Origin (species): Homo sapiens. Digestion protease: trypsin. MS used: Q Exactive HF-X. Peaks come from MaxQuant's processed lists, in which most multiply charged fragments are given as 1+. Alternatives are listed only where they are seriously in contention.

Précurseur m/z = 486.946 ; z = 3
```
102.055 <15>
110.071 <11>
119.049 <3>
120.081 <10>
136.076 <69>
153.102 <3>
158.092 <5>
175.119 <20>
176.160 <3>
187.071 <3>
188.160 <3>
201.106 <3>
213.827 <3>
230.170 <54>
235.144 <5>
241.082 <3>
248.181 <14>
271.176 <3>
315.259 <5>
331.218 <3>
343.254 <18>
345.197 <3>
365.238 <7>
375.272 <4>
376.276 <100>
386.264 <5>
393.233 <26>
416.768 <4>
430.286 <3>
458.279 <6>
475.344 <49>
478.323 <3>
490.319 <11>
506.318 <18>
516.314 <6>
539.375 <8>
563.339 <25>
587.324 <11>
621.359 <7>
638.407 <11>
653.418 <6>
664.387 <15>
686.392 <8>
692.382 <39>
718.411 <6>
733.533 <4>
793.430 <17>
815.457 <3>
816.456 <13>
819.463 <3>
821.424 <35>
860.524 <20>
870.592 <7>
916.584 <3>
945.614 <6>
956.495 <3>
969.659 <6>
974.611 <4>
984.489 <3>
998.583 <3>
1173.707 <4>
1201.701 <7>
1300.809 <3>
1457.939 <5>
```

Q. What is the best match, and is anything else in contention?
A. [+229.1629]-YLGEEYVK[+229.1629] (confident)

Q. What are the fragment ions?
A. {"y(1)": 376.276, "Imm-Y": 136.076, "intact tag": 230.170, "y(2)": 475.344, "b(4)": 692.382, "b(5)": 821.424, "b(1)": 393.233, "b(3)": 563.339, "b(2)": 506.318, "a(5)": 793.430, "a(4)": 664.387, "Imm-E": 102.055, "y(3)": 638.407, "a(1)": 365.238, "int. GE": 187.071, "a(6)": 956.495, "a(2)": 478.323, "b(6)": 984.489}